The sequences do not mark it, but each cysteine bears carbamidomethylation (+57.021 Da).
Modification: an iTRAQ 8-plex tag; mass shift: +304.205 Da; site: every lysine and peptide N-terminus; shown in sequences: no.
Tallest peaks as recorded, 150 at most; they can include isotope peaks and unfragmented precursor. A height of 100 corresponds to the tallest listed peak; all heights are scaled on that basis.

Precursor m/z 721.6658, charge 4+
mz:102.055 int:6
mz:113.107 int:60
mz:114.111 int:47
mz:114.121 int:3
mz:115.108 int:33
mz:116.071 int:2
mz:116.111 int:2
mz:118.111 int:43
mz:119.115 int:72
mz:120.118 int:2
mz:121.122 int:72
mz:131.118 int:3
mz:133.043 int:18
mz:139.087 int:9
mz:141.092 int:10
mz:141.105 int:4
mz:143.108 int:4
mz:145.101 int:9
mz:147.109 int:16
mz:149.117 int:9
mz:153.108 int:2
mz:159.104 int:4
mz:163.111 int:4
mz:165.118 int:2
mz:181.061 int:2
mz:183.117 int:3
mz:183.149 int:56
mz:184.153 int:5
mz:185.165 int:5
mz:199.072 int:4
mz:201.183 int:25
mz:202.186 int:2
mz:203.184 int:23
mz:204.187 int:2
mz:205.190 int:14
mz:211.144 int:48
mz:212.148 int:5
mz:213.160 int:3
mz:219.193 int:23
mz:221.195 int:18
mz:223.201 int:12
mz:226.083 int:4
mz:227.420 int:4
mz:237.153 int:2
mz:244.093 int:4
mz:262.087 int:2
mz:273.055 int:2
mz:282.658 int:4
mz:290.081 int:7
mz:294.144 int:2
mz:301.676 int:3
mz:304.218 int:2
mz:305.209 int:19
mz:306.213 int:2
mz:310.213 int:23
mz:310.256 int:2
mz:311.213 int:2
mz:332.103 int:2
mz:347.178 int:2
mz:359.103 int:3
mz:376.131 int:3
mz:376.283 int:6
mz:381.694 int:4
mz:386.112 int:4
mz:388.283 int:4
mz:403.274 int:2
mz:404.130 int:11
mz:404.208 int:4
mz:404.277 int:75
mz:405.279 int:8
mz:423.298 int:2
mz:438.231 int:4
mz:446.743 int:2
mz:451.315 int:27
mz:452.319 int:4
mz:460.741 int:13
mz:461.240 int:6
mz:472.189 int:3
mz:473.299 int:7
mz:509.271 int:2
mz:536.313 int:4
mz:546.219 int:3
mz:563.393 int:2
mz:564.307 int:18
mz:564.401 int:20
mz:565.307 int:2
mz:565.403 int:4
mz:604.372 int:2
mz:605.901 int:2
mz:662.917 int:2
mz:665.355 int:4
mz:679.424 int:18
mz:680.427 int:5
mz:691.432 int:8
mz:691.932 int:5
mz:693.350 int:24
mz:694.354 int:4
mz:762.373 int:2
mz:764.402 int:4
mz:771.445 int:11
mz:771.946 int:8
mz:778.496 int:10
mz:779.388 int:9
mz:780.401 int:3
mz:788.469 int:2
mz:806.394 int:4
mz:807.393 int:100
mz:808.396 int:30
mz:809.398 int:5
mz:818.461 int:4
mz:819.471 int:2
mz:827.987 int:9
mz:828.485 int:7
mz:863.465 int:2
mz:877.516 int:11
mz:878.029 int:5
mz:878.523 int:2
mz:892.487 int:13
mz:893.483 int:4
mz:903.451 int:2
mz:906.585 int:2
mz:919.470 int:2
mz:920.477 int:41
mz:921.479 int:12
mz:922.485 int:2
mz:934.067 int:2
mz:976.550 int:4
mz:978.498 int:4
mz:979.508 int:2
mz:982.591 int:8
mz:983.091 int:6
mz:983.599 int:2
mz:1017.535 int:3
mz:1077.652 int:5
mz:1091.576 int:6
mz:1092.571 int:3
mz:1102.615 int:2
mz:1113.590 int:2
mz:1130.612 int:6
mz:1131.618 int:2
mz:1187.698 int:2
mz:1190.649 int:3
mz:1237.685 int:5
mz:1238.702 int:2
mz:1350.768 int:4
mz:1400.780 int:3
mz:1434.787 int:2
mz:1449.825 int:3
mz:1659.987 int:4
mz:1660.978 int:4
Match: VCENIPIVLCGNKVDIK
Confidence in the match: 0.99
Precursor error: -5.2 ppm; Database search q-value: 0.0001; Stretches of unproven order: none
Matched peaks: 102.055 [imm E] | 113.107 [reporter ion] | 114.111 [reporter ion] | 114.121 [reporter ion] | 115.108 [reporter ion] | 116.111 [reporter ion] | 118.111 [reporter ion] | 119.115 [reporter ion] | 120.118 [reporter ion] | 121.122 [reporter ion] | 133.043 [imm C(cam)] | 183.149 [int. IP-CO] | 184.153 [int. IP-CO isotope] | 185.165 [int. IV-CO] | 211.144 [int. IP] | 212.148 [int. IP isotope] | 213.160 [int. IV] | 226.083 [int. EN-H2O] | 244.093 [int. EN] | 290.081 [int. CE] | 305.209 [cleaved tag] | 306.213 [cleaved tag isotope] | 310.213 [int. PIV] | 311.213 [int. PIV isotope] | 332.103 [int. CGN] | 376.283 [a1] | 404.277 [b1] | 405.279 [b1 isotope] | 423.298 [int. IPIV] | 451.315 [y1] | 452.319 [y1 isotope] | 536.313 [a2] | 564.307 [b2] | 564.401 [y2] | 565.307 [b2 isotope] | 565.403 [y2 isotope] | 604.372 [int. GNK] | 605.901 [y5(2+)] | 662.917 [y6(2+)] | 665.355 [a3] | 679.424 [y3] | 680.427 [y3 isotope] | 691.432 [y7(2+)] | 691.932 [y7(2+) isotope] | 693.350 [b3] | 694.354 [b3 isotope] | 764.402 [int. CGNK] | 771.445 [y8(2+)] | 771.946 [y8(2+) isotope] | 778.496 [y4] | 807.393 [b4] | 808.396 [b4 isotope] | 809.398 [b4 2nd isotope] | 827.987 [y9(2+)] | 828.485 [y9(2+) isotope] | 877.516 [y10(2+)] | 892.487 [a5] | 893.483 [a5 isotope] | 903.451 [b5-NH3] | 920.477 [b5] | 921.479 [b5 isotope] | 922.485 [b5 2nd isotope] | 934.067 [y11(2+)] | 982.591 [y12(2+)] | 983.091 [y12(2+) isotope] | 983.599 [y12(2+) 2nd isotope] | 1017.535 [b6] | 1102.615 [a7] | 1113.590 [b7-NH3] | 1130.612 [b7] | 1131.618 [b7 isotope]

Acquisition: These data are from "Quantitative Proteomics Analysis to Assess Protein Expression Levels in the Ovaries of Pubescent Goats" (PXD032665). Sample origin: Capra hircus. Sample details: strain: Anhui white goat; material: ovary; itraq mix: prepubertal and pubertal ovaries. Peptides were produced with trypsin as the protease. For these measurements the instrument was Q Exactive HF.